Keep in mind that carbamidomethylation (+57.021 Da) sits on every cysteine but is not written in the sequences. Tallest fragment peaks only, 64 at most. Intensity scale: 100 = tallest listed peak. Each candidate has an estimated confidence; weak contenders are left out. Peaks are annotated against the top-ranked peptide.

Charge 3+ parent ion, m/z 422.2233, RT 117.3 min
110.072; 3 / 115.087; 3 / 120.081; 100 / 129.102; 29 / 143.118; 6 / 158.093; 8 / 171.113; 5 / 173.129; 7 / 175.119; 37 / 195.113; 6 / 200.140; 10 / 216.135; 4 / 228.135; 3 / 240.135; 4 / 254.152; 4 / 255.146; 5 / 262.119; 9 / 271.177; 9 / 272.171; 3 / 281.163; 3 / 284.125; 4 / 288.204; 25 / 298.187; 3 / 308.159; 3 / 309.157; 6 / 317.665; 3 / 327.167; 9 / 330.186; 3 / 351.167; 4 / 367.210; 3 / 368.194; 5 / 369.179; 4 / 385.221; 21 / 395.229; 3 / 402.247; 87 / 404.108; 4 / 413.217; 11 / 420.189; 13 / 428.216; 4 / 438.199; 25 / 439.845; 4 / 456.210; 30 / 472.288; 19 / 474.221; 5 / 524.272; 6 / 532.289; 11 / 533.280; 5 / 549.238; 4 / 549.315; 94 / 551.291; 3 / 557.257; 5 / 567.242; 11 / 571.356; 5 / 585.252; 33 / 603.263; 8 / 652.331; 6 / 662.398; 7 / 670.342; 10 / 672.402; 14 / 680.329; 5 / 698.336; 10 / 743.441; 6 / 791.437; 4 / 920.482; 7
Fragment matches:
175.119 → y1+ +R
288.204 → y2+ +L
402.247 → y3+ +N
549.315 → y4+ +F
662.398 → y5+ +L
791.437 → y6+ +E
920.482 → y7+ +E
474.221 → b4+
603.263 → b5+ +E
158.093 → y1-NH3+
271.177 → y2-NH3+
385.221 → y3-NH3+
532.289 → y4-NH3+
327.167 → b3-H2O+
456.210 → b4-H2O+
585.252 → b5-H2O+
698.336 → b6-H2O+
200.140 → int. NL-CO
216.135 → int. SK
228.135 → int. NL
262.119 → int. FN
120.081 → imm F
Call: ESKEELFNLR
Conf.: firm, 99%
Other possibilities: none in contention
Theoretical neutral mass: 1263.6459 Da | Precursor error: +1.7 ppm | Share of listed intensity explained: 65% | Bonds covered: 7 of 9 | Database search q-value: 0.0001 | Taxon: Mycobacterium tuberculosis | Precursor neutral mass: 1263.648 Da | Order not fixed by the main ion series: E1-K3

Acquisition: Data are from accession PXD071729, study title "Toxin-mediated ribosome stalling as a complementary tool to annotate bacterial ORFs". Taxon: Mycobacterium tuberculosis H37Rv. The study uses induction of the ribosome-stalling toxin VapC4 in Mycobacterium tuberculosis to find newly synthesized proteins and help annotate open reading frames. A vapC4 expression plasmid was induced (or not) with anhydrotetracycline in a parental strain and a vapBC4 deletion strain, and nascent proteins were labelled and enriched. The proteins underwent trypsin digestion. The instrument in this experiment was Orbitrap Eclipse.